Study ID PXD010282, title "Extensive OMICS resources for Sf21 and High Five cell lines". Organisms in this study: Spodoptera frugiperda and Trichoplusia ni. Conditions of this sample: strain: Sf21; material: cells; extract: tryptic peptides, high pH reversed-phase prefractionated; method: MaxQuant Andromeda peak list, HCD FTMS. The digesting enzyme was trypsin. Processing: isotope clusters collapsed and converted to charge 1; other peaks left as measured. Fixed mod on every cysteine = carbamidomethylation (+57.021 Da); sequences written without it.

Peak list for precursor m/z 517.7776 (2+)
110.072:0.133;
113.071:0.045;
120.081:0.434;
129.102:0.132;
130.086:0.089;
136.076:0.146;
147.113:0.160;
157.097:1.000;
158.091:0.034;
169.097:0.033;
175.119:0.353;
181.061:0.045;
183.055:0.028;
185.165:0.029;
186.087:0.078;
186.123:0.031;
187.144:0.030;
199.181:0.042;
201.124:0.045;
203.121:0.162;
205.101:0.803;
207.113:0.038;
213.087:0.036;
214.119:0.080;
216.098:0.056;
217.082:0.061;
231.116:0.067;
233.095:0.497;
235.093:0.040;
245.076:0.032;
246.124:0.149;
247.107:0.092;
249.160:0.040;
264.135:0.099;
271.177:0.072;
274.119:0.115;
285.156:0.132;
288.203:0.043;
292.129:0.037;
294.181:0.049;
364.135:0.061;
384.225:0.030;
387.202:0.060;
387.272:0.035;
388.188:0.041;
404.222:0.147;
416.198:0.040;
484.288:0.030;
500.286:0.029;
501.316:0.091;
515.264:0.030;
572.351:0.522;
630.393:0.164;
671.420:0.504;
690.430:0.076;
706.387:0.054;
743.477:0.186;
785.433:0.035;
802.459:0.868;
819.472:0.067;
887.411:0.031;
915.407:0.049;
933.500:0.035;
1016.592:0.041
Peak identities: 175.119: y1; 288.203: y2; 387.272: y3; 501.316: y4; 572.351: y5; 671.420: y6; 802.459: y7; 933.500: y8; 233.095: b2; 364.135: b3; 158.091: y1-NH3; 271.177: y2-NH3; 484.288: y4-NH3; 785.433: y7-NH3; 205.101: a2; 186.087: int. AN; 186.123: int. NV-CO; 203.121: int. MV-CO; 214.119: int. NV; 231.116: int. MV; 285.156: int. VAN; 384.225: int. VANV; 416.198: int. MVAN
Candidates, best first:
#1 TMMVANVLR (99%)
Mods: none
Elemental formula: C43H79N13O12S2
Mass error: -0.6 ppm
Share of listed intensity explained: 52%
Bonds covered: 8 of 8
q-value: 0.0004
Observed mass: 1033.541 Da